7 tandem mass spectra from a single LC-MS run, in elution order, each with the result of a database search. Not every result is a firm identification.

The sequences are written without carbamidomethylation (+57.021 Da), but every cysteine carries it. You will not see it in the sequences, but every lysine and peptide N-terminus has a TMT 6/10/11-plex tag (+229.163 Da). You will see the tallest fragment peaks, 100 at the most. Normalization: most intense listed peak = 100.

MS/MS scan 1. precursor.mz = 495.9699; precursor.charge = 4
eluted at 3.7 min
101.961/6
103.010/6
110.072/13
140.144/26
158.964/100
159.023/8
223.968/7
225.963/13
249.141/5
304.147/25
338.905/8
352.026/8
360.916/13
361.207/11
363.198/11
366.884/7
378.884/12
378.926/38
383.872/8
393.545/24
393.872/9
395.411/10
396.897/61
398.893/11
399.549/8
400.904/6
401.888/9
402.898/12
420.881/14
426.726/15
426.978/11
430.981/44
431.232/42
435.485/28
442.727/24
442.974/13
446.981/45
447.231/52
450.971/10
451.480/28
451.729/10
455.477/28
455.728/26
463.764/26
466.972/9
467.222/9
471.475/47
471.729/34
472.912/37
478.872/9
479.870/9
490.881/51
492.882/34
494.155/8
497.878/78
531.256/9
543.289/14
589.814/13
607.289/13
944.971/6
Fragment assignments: y3 (363.198) | y5 (607.289) | y5^2+ (304.147) | y5-CH4SO (543.289) | precursor-H3PO4^4+ (471.475) | Imm-H (110.072) | precursor-H3PO4^4+ isotope (471.729)
Candidate peptides: {"RRHSHS(+79.97)HS(+79.97)PM(+15.99)STR": "very weak, 25%", "RRHS(+79.97)HSHS(+79.97)PM(+15.99)STR": "very weak, 20%", "RRHS(+79.97)HS(+79.97)HSPM(+15.99)STR": "very weak, 10%"}

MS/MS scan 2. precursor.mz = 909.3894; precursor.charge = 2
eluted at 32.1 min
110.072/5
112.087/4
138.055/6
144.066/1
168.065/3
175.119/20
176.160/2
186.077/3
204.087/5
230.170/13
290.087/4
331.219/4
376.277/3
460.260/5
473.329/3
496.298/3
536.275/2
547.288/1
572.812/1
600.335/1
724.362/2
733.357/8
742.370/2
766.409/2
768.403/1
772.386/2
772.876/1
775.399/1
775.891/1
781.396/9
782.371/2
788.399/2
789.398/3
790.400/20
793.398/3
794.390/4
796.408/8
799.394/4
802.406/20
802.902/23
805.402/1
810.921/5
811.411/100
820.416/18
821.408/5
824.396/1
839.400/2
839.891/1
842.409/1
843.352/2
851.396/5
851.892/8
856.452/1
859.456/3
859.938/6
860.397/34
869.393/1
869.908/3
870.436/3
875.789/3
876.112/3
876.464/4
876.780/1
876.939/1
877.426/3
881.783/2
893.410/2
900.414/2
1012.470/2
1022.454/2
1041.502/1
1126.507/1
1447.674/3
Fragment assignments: y1 (175.119) | b1 (331.219) | b2 (460.260) | b3 (547.288) | b6 (824.396) | b7-H3PO4 (893.410) | b8-H3PO4 (1022.454) | a6 (796.408) | precursor-H3PO4^2+ (860.397) | Imm-R-NH3 (112.087) | whole tag (230.170)
Candidate peptides: {"TESGYGS(+79.97)ESS(+79.97)LRR": "weak, 40%", "TESGYGS(+79.97)ES(+79.97)SLRR": "very weak, 35%", "TESGYGSES(+79.97)S(+79.97)LRR": "very weak, 20%"}

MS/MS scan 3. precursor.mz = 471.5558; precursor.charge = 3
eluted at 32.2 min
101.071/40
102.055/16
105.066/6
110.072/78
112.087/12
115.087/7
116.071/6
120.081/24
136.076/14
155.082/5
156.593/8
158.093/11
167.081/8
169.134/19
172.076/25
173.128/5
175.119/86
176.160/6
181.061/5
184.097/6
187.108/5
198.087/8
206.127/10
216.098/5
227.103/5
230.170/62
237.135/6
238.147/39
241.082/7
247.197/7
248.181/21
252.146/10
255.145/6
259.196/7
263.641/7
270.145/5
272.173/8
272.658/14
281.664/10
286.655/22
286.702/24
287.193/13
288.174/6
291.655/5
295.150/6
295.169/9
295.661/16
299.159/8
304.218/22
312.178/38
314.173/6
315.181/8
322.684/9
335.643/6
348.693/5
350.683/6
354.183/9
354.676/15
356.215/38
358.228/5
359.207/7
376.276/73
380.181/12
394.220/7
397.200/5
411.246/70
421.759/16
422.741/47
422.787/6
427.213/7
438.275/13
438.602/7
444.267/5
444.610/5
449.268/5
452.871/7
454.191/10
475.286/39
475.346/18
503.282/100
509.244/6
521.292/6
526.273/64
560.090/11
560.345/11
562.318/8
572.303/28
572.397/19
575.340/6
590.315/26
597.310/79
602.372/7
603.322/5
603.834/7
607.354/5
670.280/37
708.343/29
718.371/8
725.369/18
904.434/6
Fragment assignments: y1 (175.119) | y2 (312.178) | y2^2+ (156.593) | y3 (411.246) | y3^2+ (206.127) | y4 (526.273) | y4^2+ (263.641) | y5 (597.310) | y5^2+ (299.159) | y6 (725.369) | b1 (287.193) | b2 (454.191) | y1-NH3 (158.093) | y2-NH3 (295.150) | y3-NH3 (394.220) | y4-NH3 (509.244) | y6-NH3 (708.343) | y6-H2O^2+ (354.183) | y6-NH3^2+ (354.676) | b2-H3PO4 (356.215) | b3-H3PO4 (503.282) | b4-H3PO4 (590.315) | b4-H2O (670.280) | b5-H3PO4 (718.371) | b7-H3PO4 (904.434) | a1 (259.196) | internal SQ-H2O (198.087) | internal SQ (216.098) | internal VH (237.135) | Imm-Q (101.071) | Imm-H (110.072) | Imm-R-NH3 (112.087) | Imm-F (120.081) | whole tag (230.170)
Candidate peptides: {"GS(+79.97)FSQADVHR": "very strong, 99%"}

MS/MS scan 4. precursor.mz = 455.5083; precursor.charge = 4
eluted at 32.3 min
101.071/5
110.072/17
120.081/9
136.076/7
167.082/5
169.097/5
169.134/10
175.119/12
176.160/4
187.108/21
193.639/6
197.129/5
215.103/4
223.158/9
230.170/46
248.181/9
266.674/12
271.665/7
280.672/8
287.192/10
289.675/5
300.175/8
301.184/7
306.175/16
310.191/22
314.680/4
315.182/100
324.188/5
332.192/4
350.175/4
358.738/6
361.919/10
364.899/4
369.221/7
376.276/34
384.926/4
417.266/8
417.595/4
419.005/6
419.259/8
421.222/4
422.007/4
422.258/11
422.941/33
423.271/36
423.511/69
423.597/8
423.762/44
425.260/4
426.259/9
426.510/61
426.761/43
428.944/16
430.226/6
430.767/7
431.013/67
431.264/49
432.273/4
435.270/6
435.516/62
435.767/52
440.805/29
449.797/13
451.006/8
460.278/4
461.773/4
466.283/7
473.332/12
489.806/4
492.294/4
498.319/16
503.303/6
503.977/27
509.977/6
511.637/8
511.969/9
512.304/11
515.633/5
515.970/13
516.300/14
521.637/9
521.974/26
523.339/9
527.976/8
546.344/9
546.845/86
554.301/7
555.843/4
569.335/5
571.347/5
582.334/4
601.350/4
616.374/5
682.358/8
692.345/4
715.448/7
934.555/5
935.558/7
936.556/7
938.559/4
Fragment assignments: y1 (376.276) | y2 (523.339) | y3^2+ (440.805) | y4^2+ (498.319) | y5^2+ (546.845) | y5^3+ (364.899) | b1^2+ (193.639) | b3^2+ (280.672) | y4-NH3^2+ (489.806) | b3-H2O^2+ (271.665) | b4-H3PO4^2+ (315.182) | b6-H3PO4^2+ (421.222) | precursor-H3PO4^4+ (431.013) | precursor-H2O^4+ (451.006) | Imm-F (120.081) | whole tag (230.170) | precursor-H3PO4^4+ isotope (431.264)
Candidate peptides: {"RSSS(+79.97)PDKFK": "moderate, 75%", "RSS(+79.97)SPDKFK": "very weak, 15%", "RS(+79.97)SSPDKFK": "very weak, 5%"}

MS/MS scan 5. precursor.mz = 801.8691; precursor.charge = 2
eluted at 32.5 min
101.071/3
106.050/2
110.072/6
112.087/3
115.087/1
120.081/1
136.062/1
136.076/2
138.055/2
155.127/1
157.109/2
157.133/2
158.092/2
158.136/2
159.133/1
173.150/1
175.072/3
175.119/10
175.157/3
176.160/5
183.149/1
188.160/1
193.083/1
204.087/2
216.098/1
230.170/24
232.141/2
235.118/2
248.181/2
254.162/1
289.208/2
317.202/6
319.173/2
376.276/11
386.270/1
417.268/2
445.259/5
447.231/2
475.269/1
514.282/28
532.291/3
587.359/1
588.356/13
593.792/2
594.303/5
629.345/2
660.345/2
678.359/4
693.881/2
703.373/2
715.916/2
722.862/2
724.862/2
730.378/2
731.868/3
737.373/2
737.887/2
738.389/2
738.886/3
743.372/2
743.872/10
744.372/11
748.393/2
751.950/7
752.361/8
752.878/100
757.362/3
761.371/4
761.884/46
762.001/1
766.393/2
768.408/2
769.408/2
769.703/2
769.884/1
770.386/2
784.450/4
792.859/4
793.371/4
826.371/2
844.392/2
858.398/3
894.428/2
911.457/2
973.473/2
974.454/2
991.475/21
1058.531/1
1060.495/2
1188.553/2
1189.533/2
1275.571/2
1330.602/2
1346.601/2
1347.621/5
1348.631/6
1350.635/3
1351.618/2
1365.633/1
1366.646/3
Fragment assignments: y1 (175.119) | y2 (232.141) | y3 (319.173) | y4 (447.231) | y5 (594.303) | y6 (757.362) | y7 (894.428) | y8 (991.475) | b1 (317.202) | b2 (445.259) | y1-H2O (157.109) | y1-NH3 (158.092) | y8-H2O (973.473) | y8-NH3 (974.454) | y9-H3PO4 (1060.495) | y10-H3PO4 (1188.553) | b3-H3PO4 (514.282) | b5-H3PO4 (748.393) | b6-H3PO4 (911.457) | b7-H3PO4 (1058.531) | b8-H3PO4^2+ (593.792) | a1 (289.208) | a2 (417.268) | precursor-H3PO4^2+ (752.878) | precursor-H2O^2+ (792.859) | internal QS (216.098) | internal PH (235.118) | Imm-Q (101.071) | Imm-H (110.072) | Imm-R-NH3 (112.087) | Imm-F (120.081) | Imm-Y (136.076) | whole tag (230.170)
Candidate peptides: {"SQS(+79.97)PHYFQSGR": "very strong, 99%"}

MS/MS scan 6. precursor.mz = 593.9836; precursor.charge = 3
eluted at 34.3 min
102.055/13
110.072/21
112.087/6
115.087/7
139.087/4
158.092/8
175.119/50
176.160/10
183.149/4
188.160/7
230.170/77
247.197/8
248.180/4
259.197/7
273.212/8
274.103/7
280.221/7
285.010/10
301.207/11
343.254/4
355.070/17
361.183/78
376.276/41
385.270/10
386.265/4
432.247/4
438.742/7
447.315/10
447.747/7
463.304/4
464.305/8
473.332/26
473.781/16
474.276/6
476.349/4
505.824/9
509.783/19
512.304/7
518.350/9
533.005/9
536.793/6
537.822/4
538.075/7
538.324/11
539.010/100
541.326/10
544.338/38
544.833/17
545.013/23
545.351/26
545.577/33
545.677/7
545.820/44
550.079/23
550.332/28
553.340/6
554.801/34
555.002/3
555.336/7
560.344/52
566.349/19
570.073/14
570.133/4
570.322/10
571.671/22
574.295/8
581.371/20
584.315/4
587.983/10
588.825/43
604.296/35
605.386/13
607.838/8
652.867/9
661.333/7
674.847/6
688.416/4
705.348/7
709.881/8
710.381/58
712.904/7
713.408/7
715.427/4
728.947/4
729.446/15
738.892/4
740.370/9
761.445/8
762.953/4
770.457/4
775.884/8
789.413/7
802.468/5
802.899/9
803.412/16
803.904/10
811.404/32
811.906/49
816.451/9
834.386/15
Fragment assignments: y1 (175.119) | y3 (361.183) | y6^2+ (473.781) | y8^2+ (588.825) | y10^2+ (674.847) | y11^2+ (740.370) | b1 (301.207) | b2 (432.247) | b4 (604.296) | b5 (705.348) | b6 (834.386) | b8^2+ (652.867) | b9^2+ (710.381) | b10^2+ (738.892) | b11^2+ (803.412) | y1-NH3 (158.092) | a1 (273.212) | precursor-H2O^3+ (587.983) | internal GDT (274.103) | Imm-E (102.055) | Imm-R-NH3 (112.087) | whole tag (230.170)
Candidate peptides: {"AMGDTEIKDGER": "very strong, 99%"}

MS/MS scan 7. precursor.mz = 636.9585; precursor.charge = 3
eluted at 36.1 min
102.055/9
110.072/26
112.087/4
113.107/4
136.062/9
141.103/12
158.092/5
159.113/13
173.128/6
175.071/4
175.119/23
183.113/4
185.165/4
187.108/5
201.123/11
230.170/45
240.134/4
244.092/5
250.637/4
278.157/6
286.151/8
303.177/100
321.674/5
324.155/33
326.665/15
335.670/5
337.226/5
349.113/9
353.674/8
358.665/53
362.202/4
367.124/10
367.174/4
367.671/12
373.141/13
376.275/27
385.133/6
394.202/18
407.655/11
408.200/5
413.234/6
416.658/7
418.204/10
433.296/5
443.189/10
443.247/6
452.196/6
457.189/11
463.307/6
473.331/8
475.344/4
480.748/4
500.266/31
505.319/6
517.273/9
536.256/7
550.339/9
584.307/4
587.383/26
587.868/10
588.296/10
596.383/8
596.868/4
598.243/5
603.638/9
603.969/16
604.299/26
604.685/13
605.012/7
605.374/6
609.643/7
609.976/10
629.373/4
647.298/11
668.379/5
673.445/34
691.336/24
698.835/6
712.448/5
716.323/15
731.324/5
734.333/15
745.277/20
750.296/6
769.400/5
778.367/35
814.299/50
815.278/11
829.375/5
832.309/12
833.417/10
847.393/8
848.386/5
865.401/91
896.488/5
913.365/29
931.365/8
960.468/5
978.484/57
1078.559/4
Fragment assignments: y1 (175.119) | y2 (303.177) | y3 (418.204) | y4 (517.273) | y5 (604.299) | y6 (691.336) | y7 (778.367) | y8 (865.401) | y9 (978.484) | b4 (598.243) | b5 (745.277) | b6 (832.309) | y1-NH3 (158.092) | y2-NH3 (286.151) | y8-H2O (847.393) | y9-H2O (960.468) | b3-H3PO4 (443.247) | b4-H3PO4 (500.266) | b5-H3PO4 (647.298) | b6-H3PO4 (734.333) | b6-H2O (814.299) | b7-H2O (913.365) | internal SV-CO (159.113) | internal IS-CO (173.128) | internal SS (175.071) | internal IS-H2O (183.113) | internal SV (187.108) | internal IS (201.123) | internal DQ (244.092) | Imm-R-NH3 (112.087) | whole tag (230.170)
Candidate peptides: {"SGS(+79.97)GM(+15.99)SVISSSSVDQR": "moderate, 65%", "S(+79.97)GSGM(+15.99)SVISSSSVDQR": "very weak, 35%"}

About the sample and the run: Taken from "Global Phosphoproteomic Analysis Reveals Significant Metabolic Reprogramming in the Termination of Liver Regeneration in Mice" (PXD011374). The specimen is from Mus musculus. Conditions of this sample: material: liver; extract: phosphopeptides (IMAC enrichment). The sample was digested using trypsin. MS2 spectra: HCD, acquired on Q Exactive Plus.